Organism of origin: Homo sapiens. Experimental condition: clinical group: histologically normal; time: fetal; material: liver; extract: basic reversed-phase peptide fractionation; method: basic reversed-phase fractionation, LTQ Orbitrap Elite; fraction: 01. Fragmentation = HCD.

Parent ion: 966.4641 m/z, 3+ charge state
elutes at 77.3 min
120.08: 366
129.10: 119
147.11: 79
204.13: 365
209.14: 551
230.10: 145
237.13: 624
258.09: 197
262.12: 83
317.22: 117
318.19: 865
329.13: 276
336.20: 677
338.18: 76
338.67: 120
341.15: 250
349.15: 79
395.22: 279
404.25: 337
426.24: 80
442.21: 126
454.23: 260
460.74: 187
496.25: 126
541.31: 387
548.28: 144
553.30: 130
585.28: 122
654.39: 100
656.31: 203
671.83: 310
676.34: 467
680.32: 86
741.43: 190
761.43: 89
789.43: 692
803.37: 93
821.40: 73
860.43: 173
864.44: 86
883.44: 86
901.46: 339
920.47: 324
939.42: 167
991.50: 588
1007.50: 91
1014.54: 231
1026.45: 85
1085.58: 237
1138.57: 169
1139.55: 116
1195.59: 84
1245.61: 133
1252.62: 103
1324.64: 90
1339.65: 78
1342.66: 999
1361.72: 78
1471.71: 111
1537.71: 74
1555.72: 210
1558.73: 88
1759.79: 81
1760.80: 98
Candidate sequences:
1) HVVPDQLMAFGGSSEPC[Carbamidomethyl]ALC[Carbamidomethyl]SLHSIGK, probability 99%
Mass error: +1.2 ppm
Cleavages seen: 24 of 26
Protein match: Macrophage migration inhibitory factor (MIF, P14174)
Protein positions: 41-67
Organism: Homo sapiens
Precursor neutral mass: 2896.370 Da
Order not fixed by the main ion series: H1-V2, P4-D5
Explained peaks: 147.11 [y1] | 204.13 [y2] | 317.22 [y3] | 404.25 [y4] | 541.31 [y5] | 654.39 [y6] | 741.43 [y7] | 901.46 [y8] | 1014.54 [y9] | 1085.58 [y10] | 1245.61 [y11] | 1342.66 [y12] | 671.83 [y12++] | 1471.71 [y13] | 1558.73 [y14] | 237.13 [b2] | 336.20 [b3] | 548.28 [b5] | 676.34 [b6] | 338.67 [b6++] | 789.43 [b7] | 395.22 [b7++] | 920.47 [b8] | 460.74 [b8++] | 991.50 [b9] | 496.25 [b9++] | 1138.57 [b10] | 1195.59 [b11] | 1252.62 [b12] | 1339.65 [b13] | 1555.72 [b15] | 129.10 [y1-H2O] | 883.44 [y8-H2O] | 1324.64 [y12-H2O] | 318.19 [b3-H2O] | 1537.71 [b15-H2O] | 209.14 [a2] | 761.43 [a7] | 230.10 [int. PC[Carbamidomethyl]-CO] | 258.09 [int. PC[Carbamidomethyl]] | 262.12 [int. FGG] | 329.13 [int. PC[Carbamidomethyl]A] | 338.18 [int. SLH] | 341.15 [int. PDQ] | 349.15 [int. FGGS] | 442.21 [int. PC[Carbamidomethyl]AL] | 454.23 [int. PDQL] | 656.31 [int. PDQLMA] | 120.08 [immonium F]